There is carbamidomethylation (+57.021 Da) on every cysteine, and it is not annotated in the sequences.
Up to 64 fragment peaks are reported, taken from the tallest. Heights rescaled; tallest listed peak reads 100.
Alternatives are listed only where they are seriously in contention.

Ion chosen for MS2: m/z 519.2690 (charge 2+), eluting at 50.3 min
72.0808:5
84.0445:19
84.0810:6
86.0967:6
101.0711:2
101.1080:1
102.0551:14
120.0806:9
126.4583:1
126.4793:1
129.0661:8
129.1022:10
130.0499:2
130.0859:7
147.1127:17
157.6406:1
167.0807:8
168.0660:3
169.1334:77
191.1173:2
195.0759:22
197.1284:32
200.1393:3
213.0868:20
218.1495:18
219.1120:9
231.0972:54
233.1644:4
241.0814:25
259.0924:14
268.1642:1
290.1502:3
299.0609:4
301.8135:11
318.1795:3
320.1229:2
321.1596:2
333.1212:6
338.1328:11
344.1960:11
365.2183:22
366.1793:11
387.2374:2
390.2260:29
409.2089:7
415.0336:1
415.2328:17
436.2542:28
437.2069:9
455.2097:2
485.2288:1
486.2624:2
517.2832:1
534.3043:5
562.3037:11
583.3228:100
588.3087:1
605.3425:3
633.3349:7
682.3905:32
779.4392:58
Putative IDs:
1) EEPVFAFAK | 99%
PTMs: none
Theoretical neutral mass: 1036.5229 Da
Share of listed intensity explained: 84%
Bonds covered: 7 of 8
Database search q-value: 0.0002
Protein match: Glutaminase A (SMACR_02525, A0A8S8ZQD4)
Residues: 260-268
Species: Sordaria macrospora
Observed mass: 1036.523 Da
Peak annotations:
72.0808  imm(V)
84.0445  imm(E-H2O)
84.0810  imm(K-NH3)
101.1080  imm(K)
102.0551  a1+
120.0806  imm(F)
129.1022  y1-H2O+
130.0859  y1-NH3+
147.1127  y1+
169.1334  int(PV-CO)
191.1173  int(FA-CO)
197.1284  int(PV)
200.1393  y2-H2O+
218.1495  y2+
219.1120  int(FA)
231.0972  a2+
241.0814  b2-H2O+
259.0924  b2+
290.1502  int(AFA)
318.1795  int(VFA)
338.1328  b3-H2O+
344.1960  int(PVF)
365.2183  y3+
366.1793  int(FAF)
390.2260  y7++
415.2328  int(PVFA)
436.2542  y4+
437.2069  b4-H2O+
455.2097  b4+
562.3037  int(PVFAF)
583.3228  y5+
633.3349  int(PVFAFA)
682.3905  y6+
779.4392  y7+

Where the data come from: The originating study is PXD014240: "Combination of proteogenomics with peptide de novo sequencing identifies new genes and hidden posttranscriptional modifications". This sample is of Sordaria macrospora origin. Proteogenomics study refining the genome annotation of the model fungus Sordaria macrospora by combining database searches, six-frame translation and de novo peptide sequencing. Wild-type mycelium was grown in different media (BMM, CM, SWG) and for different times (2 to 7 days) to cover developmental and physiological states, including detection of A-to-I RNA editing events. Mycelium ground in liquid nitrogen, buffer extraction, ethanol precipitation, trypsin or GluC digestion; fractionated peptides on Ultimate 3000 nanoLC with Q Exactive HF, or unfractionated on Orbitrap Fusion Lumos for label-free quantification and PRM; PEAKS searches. Conditions of this sample: strain: R19027 (wild type); genotype: wild type; genome: PRJNA391581; material: mycelium; time: 7 days; medium: BMM liquid medium; method: trypsin digestion, pH 8. Enzymatic digestion was performed using trypsin.